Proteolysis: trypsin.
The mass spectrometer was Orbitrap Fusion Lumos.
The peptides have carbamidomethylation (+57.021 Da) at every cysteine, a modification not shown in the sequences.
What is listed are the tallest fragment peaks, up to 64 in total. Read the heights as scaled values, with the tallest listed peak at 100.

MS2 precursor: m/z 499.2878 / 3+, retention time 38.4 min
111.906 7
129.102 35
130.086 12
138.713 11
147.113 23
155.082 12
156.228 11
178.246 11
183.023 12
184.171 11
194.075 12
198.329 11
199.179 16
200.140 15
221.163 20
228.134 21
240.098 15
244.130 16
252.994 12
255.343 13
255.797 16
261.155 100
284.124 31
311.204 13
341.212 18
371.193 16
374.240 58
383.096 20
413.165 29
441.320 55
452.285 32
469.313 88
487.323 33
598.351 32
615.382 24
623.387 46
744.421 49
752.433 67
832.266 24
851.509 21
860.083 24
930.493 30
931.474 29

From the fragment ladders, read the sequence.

The precursor has m/z 499.2878 and charge 3+, which gives a neutral mass of 1494.842 Da.

y ions in order from the C-terminus, measured from water plus a proton (19.018):
y1 147.113: +128.095 = K
y2 261.155: +114.042 = N
y3 374.240: +113.085 = L/I
y4 487.323: +113.083 = L/I
y5 615.382: +128.059 = Q
y6 744.421: +129.039 = E
y? 930.493: +186.072 = a mass that would fit W, or A + D, or E + G
MH+ minus the last y ion: 565.36 = residues left unassigned

Take a proton (1.007) as the start and read the b series from the N-terminus:
b? 469.313: +468.306 = residues left unassigned
b? 623.387: +154.074 = a mass that would fit G + P
b? 752.433: +129.046 = E

Across the two ladders, b 469.313 to the complement of y 930.493: 97.05 = P
Across the two ladders, b 623.387 to the complement of y 930.493: 57.02 = G

Combined: <468.306>PGEEQLLNK. These steps give only the mass of each gap. Mass does not tell L from I, so L stands for either.

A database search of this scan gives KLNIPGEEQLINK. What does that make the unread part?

468.306 = KLNI (calculated 468.306)
The peptide's calculated mass is 1494.841 Da.

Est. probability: 99%
Marked peaks:
129.102  y1-H2O+
130.086  y1-NH3+
147.113  y1+
155.082  int. PG
200.140  int. LN-CO
228.134  int. LN
244.130  y2-NH3+
261.155  y2+
284.124  int. PGE
371.193  int. EQL
374.240  y3+
413.165  int. PGEE
441.320  a4+
452.285  b4-NH3+
469.313  b4+
487.323  y4+
598.351  y5-NH3+
615.382  y5+
623.387  b6+
744.421  y6+
752.433  b7+
930.493  y8+